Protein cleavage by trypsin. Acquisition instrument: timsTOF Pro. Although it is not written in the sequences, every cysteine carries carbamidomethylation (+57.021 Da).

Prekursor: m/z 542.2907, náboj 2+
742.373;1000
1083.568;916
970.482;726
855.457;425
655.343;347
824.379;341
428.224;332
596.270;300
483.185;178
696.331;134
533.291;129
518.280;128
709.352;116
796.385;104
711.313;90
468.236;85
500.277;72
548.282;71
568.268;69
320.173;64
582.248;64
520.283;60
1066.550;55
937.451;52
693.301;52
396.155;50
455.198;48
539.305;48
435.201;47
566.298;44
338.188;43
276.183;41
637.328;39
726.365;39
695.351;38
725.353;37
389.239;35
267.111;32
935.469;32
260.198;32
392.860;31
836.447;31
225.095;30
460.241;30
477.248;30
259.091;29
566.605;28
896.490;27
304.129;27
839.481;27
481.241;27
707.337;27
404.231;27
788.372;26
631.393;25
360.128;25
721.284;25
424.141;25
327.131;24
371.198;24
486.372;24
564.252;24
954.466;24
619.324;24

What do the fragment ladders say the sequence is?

In neutral form, the 2+ precursor at m/z 542.2907 has a mass of 1082.567 Da.

y ladder from the C-terminus, baseline water + proton = 19.018:
y2 260.198: +241.180 = tentatively K + L/I, order unknown
y3 389.239: +129.041 = E
y4 518.280: +129.041 = E
y5 655.343: +137.063 = H
y6 742.373: +87.030 = S
y7 855.457: +113.084 = L/I
y8 970.482: +115.025 = D
MH+ minus the last y ion: 113.09 = L/I

b series read N-terminus first; origin at a proton (1.007):
b ion 566.298: +565.291 = residues not identified by this step
b ion 824.379: +258.081 = a gap consistent with E + E
b ion 937.451: +113.072 = L/I
Interval from the last b ion to the full peptide (MH+ less H2O): 128.11 = K

The matching peptide is LDISHEELK; 1082.561 Da is its calculated mass. Telling L from I takes more than these masses.

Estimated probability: 0.99
Explained peaks:
  260.20 y2
  389.24 y3
  518.28 y4
  655.34 y5
  742.37 y6
  855.46 y7
  428.22 y7++
  970.48 y8
  566.30 b5
  824.38 b7
  937.45 b8
  500.28 y4-H2O
  637.33 y5-H2O
  725.35 y6-NH3
  548.28 b5-H2O
  796.39 a7
  533.29 precursor-H2O++
  1083.57 precursor
  259.09 internal EE
  267.11 internal HE
  483.19 internal SHEE